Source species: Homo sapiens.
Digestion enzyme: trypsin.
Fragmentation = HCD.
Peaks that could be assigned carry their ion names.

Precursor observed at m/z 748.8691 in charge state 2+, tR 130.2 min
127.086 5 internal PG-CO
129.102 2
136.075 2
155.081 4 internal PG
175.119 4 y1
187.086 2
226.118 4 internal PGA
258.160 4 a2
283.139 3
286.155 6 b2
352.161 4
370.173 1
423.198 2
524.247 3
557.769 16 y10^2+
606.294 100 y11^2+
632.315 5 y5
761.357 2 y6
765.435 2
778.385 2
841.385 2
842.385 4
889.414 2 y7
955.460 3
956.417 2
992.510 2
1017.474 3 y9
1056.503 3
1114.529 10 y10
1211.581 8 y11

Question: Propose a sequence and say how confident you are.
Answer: VWPPGAQEPC(+57.02)TVR
ID confidence: very high, 99%

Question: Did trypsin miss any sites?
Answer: Zero missed sites.